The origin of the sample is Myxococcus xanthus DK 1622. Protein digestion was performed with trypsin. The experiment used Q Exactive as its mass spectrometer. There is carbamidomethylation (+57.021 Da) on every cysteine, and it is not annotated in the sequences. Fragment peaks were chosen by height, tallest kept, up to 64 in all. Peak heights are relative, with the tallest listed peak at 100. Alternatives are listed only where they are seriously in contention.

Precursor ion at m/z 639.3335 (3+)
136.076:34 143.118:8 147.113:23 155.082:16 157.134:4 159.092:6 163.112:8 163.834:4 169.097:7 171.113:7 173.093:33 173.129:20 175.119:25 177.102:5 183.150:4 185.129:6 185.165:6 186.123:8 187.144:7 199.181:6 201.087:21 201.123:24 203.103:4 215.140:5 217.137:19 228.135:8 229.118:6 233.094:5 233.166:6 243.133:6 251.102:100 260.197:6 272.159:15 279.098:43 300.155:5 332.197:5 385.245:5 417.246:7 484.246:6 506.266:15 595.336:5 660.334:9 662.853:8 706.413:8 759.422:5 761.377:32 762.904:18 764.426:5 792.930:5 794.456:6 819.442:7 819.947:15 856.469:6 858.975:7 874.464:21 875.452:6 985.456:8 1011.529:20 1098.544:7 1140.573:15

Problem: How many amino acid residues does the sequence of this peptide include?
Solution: It contains 17 residues.

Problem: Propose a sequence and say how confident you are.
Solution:
1) DYLSLALEHLTGADLER | very strong

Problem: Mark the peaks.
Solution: 175.12 -> y1; 417.25 -> y3; 660.33 -> y6; 761.38 -> y7; 874.46 -> y8; 1011.53 -> y9; 506.27 -> y9++; 1140.57 -> y10; 662.85 -> y12++; 762.90 -> y14++; 819.44 -> y15++; 279.10 -> b2; 251.10 -> a2; 157.13 -> LA-CO internal; 173.13 -> LS-CO internal; 185.13 -> LA internal; 187.14 -> LT-CO internal; 201.12 -> LS internal; 215.14 -> LT internal; 229.12 -> DL internal; 243.13 -> LE internal; 272.16 -> SLA internal; 300.16 -> ADL internal; 385.25 -> LSLA internal; 136.08 -> Imm-Y

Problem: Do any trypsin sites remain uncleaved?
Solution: None.

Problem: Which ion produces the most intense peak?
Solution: That's a2 at m/z 251.102, in other words the first 2 residues (DY), charge 1+, minus CO.

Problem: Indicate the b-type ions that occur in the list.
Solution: b2.

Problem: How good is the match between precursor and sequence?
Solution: Using the theoretical m/z of 639.3302, one obtains an error of +5.2 ppm.